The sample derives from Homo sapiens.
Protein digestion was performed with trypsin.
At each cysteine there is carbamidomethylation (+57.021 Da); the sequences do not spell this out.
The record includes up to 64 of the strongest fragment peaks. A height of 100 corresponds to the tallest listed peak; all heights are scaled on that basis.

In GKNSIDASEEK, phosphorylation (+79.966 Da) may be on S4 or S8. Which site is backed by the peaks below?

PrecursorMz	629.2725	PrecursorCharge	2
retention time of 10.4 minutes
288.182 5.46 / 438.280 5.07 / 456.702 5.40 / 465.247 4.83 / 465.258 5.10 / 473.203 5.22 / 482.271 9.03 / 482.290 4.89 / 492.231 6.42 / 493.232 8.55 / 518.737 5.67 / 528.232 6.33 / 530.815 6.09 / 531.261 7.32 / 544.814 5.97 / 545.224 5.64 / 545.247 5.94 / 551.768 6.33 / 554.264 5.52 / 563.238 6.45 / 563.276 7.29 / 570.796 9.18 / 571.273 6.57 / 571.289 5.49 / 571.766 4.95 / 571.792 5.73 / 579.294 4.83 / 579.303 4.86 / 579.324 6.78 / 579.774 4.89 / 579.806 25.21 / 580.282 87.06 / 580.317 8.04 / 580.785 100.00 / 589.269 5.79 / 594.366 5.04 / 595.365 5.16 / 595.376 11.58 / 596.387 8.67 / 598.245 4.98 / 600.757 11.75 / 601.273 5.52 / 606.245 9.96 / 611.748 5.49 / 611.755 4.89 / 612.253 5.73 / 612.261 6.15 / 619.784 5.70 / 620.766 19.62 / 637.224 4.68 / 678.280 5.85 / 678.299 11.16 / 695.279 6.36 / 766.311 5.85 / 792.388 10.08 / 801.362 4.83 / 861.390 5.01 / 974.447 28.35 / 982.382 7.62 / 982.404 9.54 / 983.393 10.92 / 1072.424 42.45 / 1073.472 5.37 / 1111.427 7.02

S4, not S8, is consistent with y4 at 492.231, y5 at 563.276 and y6 at 678.299. Result: site S4, GKNS[+79.9663]IDASEEK.

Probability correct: 99%
Fragment annotation: 580.785: precursor-H3PO4++ isotope; 580.282: precursor-H3PO4++; 1072.424: y9; 974.447: y9-H3PO4; 620.766: precursor-NH3++; 600.757: y10++; 678.299: y6; 482.271: b5-H3PO4; 982.382: b9; 563.276: y5; 1111.427: b10; 492.231: y4; 695.279: b6; 551.768: y10-H3PO4++; 545.247: y5-H2O; 766.311: b7